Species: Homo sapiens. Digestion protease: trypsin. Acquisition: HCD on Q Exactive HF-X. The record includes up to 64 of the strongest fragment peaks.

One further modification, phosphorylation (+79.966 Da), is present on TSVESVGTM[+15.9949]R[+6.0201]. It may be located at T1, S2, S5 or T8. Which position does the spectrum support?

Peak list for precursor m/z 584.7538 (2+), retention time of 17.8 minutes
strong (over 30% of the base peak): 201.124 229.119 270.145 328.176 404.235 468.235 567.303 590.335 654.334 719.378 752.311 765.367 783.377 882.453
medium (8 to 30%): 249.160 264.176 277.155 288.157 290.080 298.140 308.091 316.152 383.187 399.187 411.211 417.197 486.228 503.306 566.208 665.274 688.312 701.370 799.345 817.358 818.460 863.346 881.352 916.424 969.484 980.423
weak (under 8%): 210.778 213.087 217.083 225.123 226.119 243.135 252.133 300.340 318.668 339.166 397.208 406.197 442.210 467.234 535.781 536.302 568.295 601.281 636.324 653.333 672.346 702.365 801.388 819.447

The site is T8, that is, TSVESVGT[+79.9663]M[+15.9949]R[+6.0201]. Modification at T8 explains y4 at 566.208 and y5 at 665.274; modification at S5 does not. Localization to T8 is in line with y4 at 566.208, y6 at 752.311 and y7 at 881.352; localization to S2 is not. Ion(s) y4 at 566.208, y6 at 752.311 and y7 at 881.352: match for T8, no match for T1.

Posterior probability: 99%
Peak annotations: y4-98 at 468.235, b3-18 at 270.145, y6-98 at 654.334, y7-98 at 783.377, y6 at 752.311, y5-98 at 567.303, internal-VE at 229.119, y8-98 at 882.453, y2 at 328.176, internal-VE-28 at 201.124, y7-18 at 863.346, y6-64 at 688.312, y7 at 881.352, y4 at 566.208, b3 at 288.157, y5 at 665.274, y8 at 980.423, internal-SVE-18 at 298.140, internal-SVE at 316.152, y3-98 at 411.211, y2-64 at 264.176, y7-64 at 817.358, b4-18 at 399.187, y8-64 at 916.424, b4 at 417.197, y9-98 at 969.484, internal-ES at 217.083, y5-64 at 601.281